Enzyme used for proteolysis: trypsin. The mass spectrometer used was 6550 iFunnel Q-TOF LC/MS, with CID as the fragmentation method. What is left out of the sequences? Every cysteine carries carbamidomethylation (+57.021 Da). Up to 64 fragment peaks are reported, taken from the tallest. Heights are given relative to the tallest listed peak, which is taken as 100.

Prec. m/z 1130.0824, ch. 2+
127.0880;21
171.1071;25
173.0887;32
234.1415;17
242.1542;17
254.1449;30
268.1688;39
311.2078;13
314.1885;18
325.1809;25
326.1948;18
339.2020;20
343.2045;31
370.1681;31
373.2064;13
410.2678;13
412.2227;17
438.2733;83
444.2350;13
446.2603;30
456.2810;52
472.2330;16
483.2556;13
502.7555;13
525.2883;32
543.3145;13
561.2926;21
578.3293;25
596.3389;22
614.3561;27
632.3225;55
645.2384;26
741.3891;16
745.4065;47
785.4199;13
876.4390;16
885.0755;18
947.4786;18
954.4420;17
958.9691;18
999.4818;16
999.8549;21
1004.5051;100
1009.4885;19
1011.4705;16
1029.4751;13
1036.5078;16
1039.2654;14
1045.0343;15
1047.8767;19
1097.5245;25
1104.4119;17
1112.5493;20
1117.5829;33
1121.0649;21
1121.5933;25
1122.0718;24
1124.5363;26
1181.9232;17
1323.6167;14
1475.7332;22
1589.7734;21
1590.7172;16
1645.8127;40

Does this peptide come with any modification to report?
No reportable modification.

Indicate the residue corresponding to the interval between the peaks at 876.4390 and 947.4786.
Gap: 71.0396 | Match: alanine (A) | Residue mass: 71.0371

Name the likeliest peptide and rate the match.
AVATISAGNDELIGAMIADAIDK
Reliability: high

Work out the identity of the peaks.
| m/z | ion |
|---|---|
| 446.2603 | y4 |
| 561.2926 | y5 |
| 632.3225 | y6 |
| 745.4065 | y7 |
| 876.4390 | y8 |
| 947.4786 | y9 |
| 1004.5051 | y10 |
| 1117.5829 | y11 |
| 1645.8127 | y16 |
| 958.9691 | y19^2+ |
| 1045.0343 | y21^2+ |
| 242.1542 | b3 |
| 456.2810 | b5 |
| 543.3145 | b6 |
| 614.3561 | b7 |
| 785.4199 | b9 |
| 1029.4751 | b11 |
| 1036.5078 | y21-NH3^2+ |
| 325.1809 | b4-H2O |
| 438.2733 | b5-H2O |
| 596.3389 | b7-H2O |
| 1011.4705 | b11-H2O |
| 1124.5363 | b12-H2O |
| 1121.0649 | prec-H2O^2+ |
| 373.2064 | int(ATIS) |

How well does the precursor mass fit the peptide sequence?
Error +1.7 ppm vs. calculated m/z 1130.0805.

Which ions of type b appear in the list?
b3, b5, b6, b7, b9 and b11.

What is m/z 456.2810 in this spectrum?
The peak at m/z 456.2810 comes from b5, that is, the first 5 residues (AVATI), charge 1+.